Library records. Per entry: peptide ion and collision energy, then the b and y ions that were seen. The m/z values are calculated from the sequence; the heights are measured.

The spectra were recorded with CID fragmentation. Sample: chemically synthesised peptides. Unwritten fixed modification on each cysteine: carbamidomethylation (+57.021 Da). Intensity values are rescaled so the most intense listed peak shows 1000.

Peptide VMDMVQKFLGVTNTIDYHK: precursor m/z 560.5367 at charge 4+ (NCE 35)
1349.696 ... 1 b12
1260.658 ... 1 y11
1248.648 ... 12 b11
1149.579 ... 11 b10
1147.574 ... 7 y10
1092.558 ... 12 b9
1070.532 ... 1 y18++
1005.012 ... 8 y17++
991.484 ... 48 y8
979.474 ... 60 b8
978.484 ... 2 b17++
947.498 ... 16 y16++
896.952 ... 7 b16++
890.437 ... 59 y7
881.978 ... 38 y15++
839.439 ... 15 b15++
832.444 ... 86 y14++
832.406 ... 86 b7
782.897 ... 68 b14++
776.394 ... 81 y6
768.414 ... 50 y13++
732.373 ... 73 b13++
704.367 ... 189 y12++
704.311 ... 189 b6
698.345 ... 36 b18+++
675.351 ... 162 b12++
675.346 ... 162 y5
632.001 ... 470 y16+++
630.833 ... 345 y11++
624.828 ... 76 b11++
588.321 ... 170 y15+++
576.252 ... 64 b5
575.293 ... 139 b10++
574.291 ... 1000 y10++
562.262 ... 1 y4
555.298 ... 1 y14+++
546.783 ... 356 b9++
545.780 ... 236 y9++
512.612 ... 108 y13+++
496.246 ... 168 y8++
490.241 ... 171 b8++
477.184 ... 195 b4
447.235 ... 142 y3
420.891 ... 58 y11+++
416.706 ... 82 b7++
388.701 ... 25 y6++
364.189 ... 17 y9+++
346.143 ... 93 b3
338.177 ... 27 y5++
331.166 ... 10 y8+++
297.484 ... 21 y7+++
284.172 ... 28 y2
259.469 ... 5 y6+++
231.116 ... 170 b2
224.121 ... 9 y3++
188.092 ... 2 y4+++

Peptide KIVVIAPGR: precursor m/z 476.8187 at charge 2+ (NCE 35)
824.535 ... 521 y8
778.519 ... 10 b8
721.497 ... 2 b7
711.451 ... 1000 y7
624.444 ... 84 b6
612.383 ... 521 y6
553.407 ... 173 b5
513.314 ... 467 y5
440.323 ... 188 b4
412.771 ... 59 y8++
400.230 ... 315 y4
361.252 ... 2 b7++
356.229 ... 5 y7++
341.255 ... 137 b3
329.193 ... 115 y3
306.695 ... 12 y6++
277.207 ... 1 b5++
257.161 ... 2 y5++
242.186 ... 95 b2
232.140 ... 4 y2
175.119 ... 6 y1

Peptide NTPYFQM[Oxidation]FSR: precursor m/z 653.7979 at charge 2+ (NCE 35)
1132.477 ... 5 b9
1091.498 ... 166 y8
1045.445 ... 4 b8
994.445 ... 8 y7
898.376 ... 3 b7
831.382 ... 23 y6
751.341 ... 3 b6
684.313 ... 18 y5
623.282 ... 12 b5
596.776 ... 27 y9++
556.255 ... 12 y4
546.253 ... 1000 y8++
497.726 ... 1 y7++
476.214 ... 4 b4
416.195 ... 1 y6++
409.219 ... 8 y3
313.151 ... 1 b3
262.151 ... 3 y2
216.098 ... 18 b2

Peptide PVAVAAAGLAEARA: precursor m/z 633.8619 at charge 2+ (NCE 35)
1177.669 ... 1 b13
1169.664 ... 5 y13
1070.595 ... 149 y12
1021.568 ... 31 b12
999.558 ... 85 y11
950.531 ... 55 b11
900.490 ... 326 y10
829.453 ... 243 y9
821.488 ... 113 b10
758.416 ... 227 y8
750.451 ... 107 b9
687.378 ... 444 y7
637.367 ... 11 b8
630.357 ... 1 y6
589.338 ... 1000 b13++
585.336 ... 4 y13++
580.345 ... 279 b7
517.273 ... 160 y5
509.308 ... 160 b6
500.283 ... 6 y11++
450.749 ... 9 y10++
446.236 ... 146 y4
438.271 ... 104 b5
415.230 ... 1 y9++
367.234 ... 99 b4
344.193 ... 1 y7++
317.193 ... 75 y3
268.166 ... 96 b3
246.156 ... 26 y2
197.128 ... 31 b2

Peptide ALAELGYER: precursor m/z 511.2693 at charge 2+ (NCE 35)
950.494 ... 2 y8
847.420 ... 38 b8
837.410 ... 773 y7
766.373 ... 272 y6
718.377 ... 45 b7
637.330 ... 450 y5
555.314 ... 107 b6
524.246 ... 1000 y4
498.292 ... 570 b5
475.751 ... 45 y8++
467.225 ... 152 y3
419.209 ... 169 y7++
385.208 ... 226 b4
383.690 ... 13 y6++
319.169 ... 5 y5++
304.162 ... 61 y2
262.627 ... 1 y4++
256.166 ... 99 b3
185.128 ... 178 b2
175.119 ... 23 y1

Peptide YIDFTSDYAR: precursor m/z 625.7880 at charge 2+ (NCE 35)
1087.505 ... 19 y9
1076.457 ... 19 b9
1005.420 ... 13 b8
974.421 ... 1000 y8
859.394 ... 184 y7
842.357 ... 29 b7
727.330 ... 21 b6
712.326 ... 282 y6
640.298 ... 51 b5
611.278 ... 224 y5
544.256 ... 14 y9++
539.250 ... 73 b4
524.246 ... 69 y4
487.714 ... 9 y8++
430.201 ... 3 y7++
409.219 ... 37 y3
392.182 ... 135 b3
277.155 ... 163 b2
246.156 ... 14 y2
175.119 ... 1 y1

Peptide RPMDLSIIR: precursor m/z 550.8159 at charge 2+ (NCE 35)
944.523 ... 408 y8
926.513 ... 354 b8
847.471 ... 54 y7
813.429 ... 233 b7
716.430 ... 111 y6
700.345 ... 74 b6
613.313 ... 31 b5
601.403 ... 1000 y5
500.229 ... 842 b4
488.319 ... 39 y4
472.765 ... 105 y8++
463.760 ... 12 b8++
424.239 ... 107 y7++
407.218 ... 20 b7++
401.287 ... 17 y3
385.202 ... 30 b3
358.719 ... 6 y6++
350.676 ... 19 b6++
301.205 ... 4 y5++
288.203 ... 20 y2
254.161 ... 20 b2
175.119 ... 125 y1

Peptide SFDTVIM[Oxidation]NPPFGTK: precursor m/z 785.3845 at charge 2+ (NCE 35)
1423.656 ... 60 b13
1335.661 ... 36 y12
1322.609 ... 35 b12
1265.587 ... 262 b11
1220.634 ... 65 y11
1119.587 ... 113 y10
1118.519 ... 13 b10
1021.466 ... 307 b9
1020.518 ... 1000 y9
924.413 ... 423 b8
907.434 ... 683 y8
810.370 ... 125 b7
760.399 ... 439 y7
668.334 ... 134 y12++
663.335 ... 130 b6
646.356 ... 919 y6
610.821 ... 63 y11++
560.297 ... 19 y10++
550.251 ... 187 b5
549.303 ... 91 y5
510.763 ... 21 y9++
454.221 ... 3 y8++
452.250 ... 32 y4
451.182 ... 76 b4
350.135 ... 46 b3
305.182 ... 124 y3
248.160 ... 10 y2
235.108 ... 10 b2